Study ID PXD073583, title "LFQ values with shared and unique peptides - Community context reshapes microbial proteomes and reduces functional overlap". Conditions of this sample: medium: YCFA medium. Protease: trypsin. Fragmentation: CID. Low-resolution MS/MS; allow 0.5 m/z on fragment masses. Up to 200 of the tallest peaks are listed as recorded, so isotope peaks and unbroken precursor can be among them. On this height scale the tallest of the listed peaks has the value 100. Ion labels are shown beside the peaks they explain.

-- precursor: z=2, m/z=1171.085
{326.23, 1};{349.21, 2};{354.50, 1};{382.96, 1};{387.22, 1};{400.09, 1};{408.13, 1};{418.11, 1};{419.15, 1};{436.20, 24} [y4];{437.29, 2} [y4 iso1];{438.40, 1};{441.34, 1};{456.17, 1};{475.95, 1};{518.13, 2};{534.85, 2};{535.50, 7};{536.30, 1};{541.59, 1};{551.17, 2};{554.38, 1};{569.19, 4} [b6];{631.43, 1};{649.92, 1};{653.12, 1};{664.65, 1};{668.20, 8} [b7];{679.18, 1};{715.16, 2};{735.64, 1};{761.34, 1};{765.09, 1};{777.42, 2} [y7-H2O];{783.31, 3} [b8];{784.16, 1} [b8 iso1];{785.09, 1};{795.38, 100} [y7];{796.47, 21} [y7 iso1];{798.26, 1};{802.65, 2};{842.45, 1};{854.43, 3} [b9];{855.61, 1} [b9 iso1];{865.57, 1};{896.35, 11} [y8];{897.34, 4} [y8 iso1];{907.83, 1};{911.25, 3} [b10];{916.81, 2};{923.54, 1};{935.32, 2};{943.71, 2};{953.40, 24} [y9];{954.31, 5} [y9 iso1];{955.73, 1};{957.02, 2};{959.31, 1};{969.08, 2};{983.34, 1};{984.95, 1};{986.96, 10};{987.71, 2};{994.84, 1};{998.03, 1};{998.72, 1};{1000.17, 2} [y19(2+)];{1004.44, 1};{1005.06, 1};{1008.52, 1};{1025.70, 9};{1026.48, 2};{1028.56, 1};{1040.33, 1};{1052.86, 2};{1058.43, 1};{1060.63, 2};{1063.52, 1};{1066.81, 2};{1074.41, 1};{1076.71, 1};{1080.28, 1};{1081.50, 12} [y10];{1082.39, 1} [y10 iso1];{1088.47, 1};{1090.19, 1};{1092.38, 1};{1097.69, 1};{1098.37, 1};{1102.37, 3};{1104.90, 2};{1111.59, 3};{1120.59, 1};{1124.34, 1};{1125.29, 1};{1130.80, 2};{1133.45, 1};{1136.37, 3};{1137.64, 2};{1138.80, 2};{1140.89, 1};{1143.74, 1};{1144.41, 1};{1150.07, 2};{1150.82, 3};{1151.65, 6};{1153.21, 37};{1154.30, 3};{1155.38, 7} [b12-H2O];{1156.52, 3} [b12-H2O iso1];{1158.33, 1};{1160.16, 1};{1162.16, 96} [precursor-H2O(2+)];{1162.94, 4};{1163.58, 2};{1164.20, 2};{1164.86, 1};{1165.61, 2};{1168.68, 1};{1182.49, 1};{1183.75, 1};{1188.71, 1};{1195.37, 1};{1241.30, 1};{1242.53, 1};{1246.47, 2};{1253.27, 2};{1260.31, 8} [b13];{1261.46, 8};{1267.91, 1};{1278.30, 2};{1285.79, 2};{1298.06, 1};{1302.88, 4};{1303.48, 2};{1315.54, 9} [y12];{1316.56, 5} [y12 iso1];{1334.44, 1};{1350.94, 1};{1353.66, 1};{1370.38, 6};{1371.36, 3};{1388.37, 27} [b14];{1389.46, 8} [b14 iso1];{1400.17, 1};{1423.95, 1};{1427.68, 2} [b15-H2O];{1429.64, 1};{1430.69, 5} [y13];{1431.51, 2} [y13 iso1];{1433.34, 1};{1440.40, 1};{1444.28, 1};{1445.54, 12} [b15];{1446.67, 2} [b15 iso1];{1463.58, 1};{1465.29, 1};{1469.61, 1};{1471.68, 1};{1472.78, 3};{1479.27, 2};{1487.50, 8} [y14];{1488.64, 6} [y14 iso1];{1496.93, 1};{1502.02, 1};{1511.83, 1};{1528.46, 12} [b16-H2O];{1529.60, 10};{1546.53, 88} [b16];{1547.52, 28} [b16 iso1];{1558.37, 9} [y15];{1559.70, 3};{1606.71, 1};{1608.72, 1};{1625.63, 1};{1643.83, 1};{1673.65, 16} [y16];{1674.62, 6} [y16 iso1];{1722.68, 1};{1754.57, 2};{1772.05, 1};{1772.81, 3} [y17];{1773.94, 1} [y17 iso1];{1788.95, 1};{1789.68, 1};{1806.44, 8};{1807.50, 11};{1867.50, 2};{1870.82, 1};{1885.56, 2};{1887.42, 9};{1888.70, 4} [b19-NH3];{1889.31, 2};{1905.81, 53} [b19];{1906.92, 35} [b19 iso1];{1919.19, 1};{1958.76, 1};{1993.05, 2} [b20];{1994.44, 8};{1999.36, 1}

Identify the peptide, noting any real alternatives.
GADVILVDAGDFSQGTPYVSTTK
Assignment confidence: 0.99
Competing matches: none found

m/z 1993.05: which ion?
The annotation at m/z 1993.05 is b20, which stands for the first 20 residues (GADVILVDAGDFSQGTPYVS), charge 1+.